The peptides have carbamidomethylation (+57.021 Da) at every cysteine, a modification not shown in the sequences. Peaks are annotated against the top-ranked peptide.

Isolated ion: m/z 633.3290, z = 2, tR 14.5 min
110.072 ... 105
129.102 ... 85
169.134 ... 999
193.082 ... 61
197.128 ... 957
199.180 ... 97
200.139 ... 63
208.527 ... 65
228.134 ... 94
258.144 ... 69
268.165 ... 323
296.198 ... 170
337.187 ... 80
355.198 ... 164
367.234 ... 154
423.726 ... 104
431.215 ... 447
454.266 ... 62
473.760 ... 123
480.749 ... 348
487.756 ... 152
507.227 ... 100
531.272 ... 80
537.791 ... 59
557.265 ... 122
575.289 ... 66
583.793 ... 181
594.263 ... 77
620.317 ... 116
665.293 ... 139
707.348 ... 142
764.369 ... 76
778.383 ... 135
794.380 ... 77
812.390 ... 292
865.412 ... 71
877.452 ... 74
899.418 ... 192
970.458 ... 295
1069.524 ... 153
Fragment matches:
- y2 +SS, 193.082
- y5 +HNI, 557.265
- y8 +PSA, 812.390
- y9 +S, 899.418
- y10 +A, 970.458
- y11 +V, 1069.524
- y12^2 +P, 583.793
- b2 +VP, 197.128
- b3 +V, 296.198
- b4 +A, 367.234
- b5 +S, 454.266
- b9^2, 423.726
- b10^2 +N, 480.749
- y8-H2O, 794.380
- a2, 169.134
- internal NI-CO, 200.139
- internal NI, 228.134
- internal VAS, 258.144
- internal PVA, 268.165
- internal PVAS, 355.198
- internal PSAHN, 507.227
- internal PSAHNI, 620.317
- H immonium, 110.072
Best hit: VPVASPSAHNISS
P(correct): 99%
PTMs: none; Formula: C54H88N16O19; Backbone bonds with an ion: 9 of 12; From protein: Serine/threonine-protein kinase MARK2 (MARK2, Q7KZI7); Location: 565-577; Species: Homo sapiens; Order not shown by the fragments: P6-A8

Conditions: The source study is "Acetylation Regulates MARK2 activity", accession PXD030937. Taxonomy: Homo sapiens. Proteolytic enzyme: trypsin. Peptides were fragmented with HCD and the spectra were recorded on Q Exactive HF.